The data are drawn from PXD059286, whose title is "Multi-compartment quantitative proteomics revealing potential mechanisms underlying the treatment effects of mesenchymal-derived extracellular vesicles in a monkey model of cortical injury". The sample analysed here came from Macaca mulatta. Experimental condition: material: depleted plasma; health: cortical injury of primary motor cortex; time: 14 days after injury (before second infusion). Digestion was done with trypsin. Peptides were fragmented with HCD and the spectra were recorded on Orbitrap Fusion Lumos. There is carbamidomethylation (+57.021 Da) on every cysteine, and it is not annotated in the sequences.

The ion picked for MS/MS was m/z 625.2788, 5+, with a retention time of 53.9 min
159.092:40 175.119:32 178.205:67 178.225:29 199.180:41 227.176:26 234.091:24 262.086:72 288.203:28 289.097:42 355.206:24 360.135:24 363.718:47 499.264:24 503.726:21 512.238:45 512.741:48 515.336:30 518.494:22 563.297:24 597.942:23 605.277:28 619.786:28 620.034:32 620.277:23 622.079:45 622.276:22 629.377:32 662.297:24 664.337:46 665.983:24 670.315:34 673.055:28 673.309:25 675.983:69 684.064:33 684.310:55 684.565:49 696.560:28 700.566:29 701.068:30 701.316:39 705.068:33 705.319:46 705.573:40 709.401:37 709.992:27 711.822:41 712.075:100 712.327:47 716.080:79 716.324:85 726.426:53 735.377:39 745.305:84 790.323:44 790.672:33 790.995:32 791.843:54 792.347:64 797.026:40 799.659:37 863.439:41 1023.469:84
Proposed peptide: TCQAWSSMTPHSHSRTPENYPNGGLIR with a calcium ion in place of two protons (+37.947 Da) (unlocalised) (tentative, 40%)
Peak annotations: 175.119 is y1+, 288.203 is y2+, 515.336 is y5+, 629.377 is y6+, 726.426 is y7+, 363.718 is y7++, 797.026 is y21+++, 262.086 is b2+, 745.305 is b19+++, 799.659 is b20+++, 709.401 is y7-NH3+, 355.206 is y7-NH3++, 234.091 is a2+, 360.135 is int. CQA, 159.092 is W immonium